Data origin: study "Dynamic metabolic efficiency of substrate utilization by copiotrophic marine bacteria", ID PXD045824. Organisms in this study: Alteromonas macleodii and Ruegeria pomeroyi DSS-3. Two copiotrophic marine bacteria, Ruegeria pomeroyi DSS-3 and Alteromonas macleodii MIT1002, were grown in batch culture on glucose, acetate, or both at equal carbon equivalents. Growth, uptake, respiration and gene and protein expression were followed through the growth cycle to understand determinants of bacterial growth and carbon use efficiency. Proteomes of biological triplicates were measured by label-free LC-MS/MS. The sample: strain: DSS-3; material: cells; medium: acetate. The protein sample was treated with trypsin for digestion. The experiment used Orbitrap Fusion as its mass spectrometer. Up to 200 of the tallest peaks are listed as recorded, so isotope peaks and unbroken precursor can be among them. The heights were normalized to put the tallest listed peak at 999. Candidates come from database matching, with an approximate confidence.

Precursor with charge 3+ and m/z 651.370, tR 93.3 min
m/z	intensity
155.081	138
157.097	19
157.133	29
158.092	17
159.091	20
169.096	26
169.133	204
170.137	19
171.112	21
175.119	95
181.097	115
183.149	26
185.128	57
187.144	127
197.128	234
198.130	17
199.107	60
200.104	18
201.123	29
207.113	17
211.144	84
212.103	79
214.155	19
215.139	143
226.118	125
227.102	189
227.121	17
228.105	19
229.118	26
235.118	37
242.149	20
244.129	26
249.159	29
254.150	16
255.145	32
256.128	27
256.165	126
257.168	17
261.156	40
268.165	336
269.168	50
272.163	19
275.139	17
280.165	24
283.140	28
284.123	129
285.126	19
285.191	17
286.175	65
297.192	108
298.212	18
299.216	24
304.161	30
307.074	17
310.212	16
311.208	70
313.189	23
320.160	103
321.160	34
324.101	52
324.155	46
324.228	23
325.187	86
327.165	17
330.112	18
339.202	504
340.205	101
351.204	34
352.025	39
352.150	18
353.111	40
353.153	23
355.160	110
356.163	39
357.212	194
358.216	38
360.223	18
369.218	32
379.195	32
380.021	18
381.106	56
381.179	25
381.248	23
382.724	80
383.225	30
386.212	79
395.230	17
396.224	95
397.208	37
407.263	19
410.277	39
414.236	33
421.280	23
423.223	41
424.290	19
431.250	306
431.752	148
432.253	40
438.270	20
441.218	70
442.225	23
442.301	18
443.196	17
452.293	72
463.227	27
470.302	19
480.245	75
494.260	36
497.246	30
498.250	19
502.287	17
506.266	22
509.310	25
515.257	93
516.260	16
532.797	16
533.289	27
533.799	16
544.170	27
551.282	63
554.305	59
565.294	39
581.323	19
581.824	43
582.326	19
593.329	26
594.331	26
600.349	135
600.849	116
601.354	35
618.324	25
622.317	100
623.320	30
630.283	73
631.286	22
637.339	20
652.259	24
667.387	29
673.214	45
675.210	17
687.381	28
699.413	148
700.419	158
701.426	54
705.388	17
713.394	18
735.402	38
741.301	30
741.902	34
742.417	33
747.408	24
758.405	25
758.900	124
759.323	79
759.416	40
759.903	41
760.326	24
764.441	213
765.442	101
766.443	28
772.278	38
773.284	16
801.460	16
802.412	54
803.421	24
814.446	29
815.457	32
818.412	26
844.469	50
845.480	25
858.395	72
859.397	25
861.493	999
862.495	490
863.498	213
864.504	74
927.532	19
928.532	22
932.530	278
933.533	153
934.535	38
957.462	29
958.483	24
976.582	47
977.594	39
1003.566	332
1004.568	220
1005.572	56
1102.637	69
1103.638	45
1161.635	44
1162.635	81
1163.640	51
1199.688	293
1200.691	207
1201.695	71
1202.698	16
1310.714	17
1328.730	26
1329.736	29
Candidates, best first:
1. AAITIGPEPVAAPPLIHER [99%]
Matched intensity: 65%
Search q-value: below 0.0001
Protein match: Thymidine phosphorylase (deoA, Q5LPB9)
Protein's organism: Ruegeria pomeroyi
Fragment ions: 175.119: y1 | 304.161: y2 | 441.218: y3 | 554.305: y4 | 667.387: y5 | 764.441: y6 | 382.724: y6 2+ | 861.493: y7 | 431.250: y7 2+ | 932.530: y8 | 1003.566: y9 | 502.287: y9 2+ | 1102.637: y10 | 1199.688: y11 | 600.349: y11 2+ | 1328.730: y12 | 713.394: y13 2+ | 741.902: y14 2+ | 256.165: b3 | 357.212: b4 | 158.092: y1-NH3 | 747.408: y6-NH3 | 844.469: y7-NH3 | 1310.714: y12-H2O | 339.202: b4-H2O | 509.310: b6-H2O | 735.402: b8-H2O | 155.081: int GP | 157.133: int AI-CO | 169.096: int AP | 169.133: int PV-CO | 171.112: int IG | 183.149: int PL-CO | 185.128: int AI | 187.144: int IT-CO | 197.128: int PV | 199.107: int PE-CO | 211.144: int PL | 215.139: int IT | 227.102: int PE | 242.149: int VAA | 268.165: int IGP | 284.123: int GPE | 286.175: int AIT | 324.155: int PEP | 324.228: int PLI | 381.179: int GPEP | 397.208: int IGPE | 421.280: int PPLI | 423.223: int PEPV | 494.260: int PEPVA | 565.294: int PEPVAA | 687.381: int PPLIHE | 170.137: int PV-CO iso1 | 198.130: int PV iso1 | 228.105: int PE iso1 | 257.168: b3 iso1 | 269.168: int IGP iso1 | 285.126: int GPE iso1 | 340.205: b4-H2O iso1 | 358.216: b4 iso1 | 383.225: y6 2+ iso1 | 431.752: y7 2+ iso1 | 432.253: y7 2+ iso2 | 442.225: y3 iso1 | 600.849: y11 2+ iso1 | 601.354: y11 2+ iso2 | 765.442: y6 iso1 | 766.443: y6 iso2 | 862.495: y7 iso1 | 863.498: y7 iso2 | 864.504: y7 iso3 | 933.533: y8 iso1 | 934.535: y8 iso2 | 1004.568: y9 iso1 | 1005.572: y9 iso2 | 1103.638: y10 iso1 | 1200.691: y11 iso1 | 1201.695: y11 iso2 | 1202.698: y11 iso3 | 1329.736: y12 iso1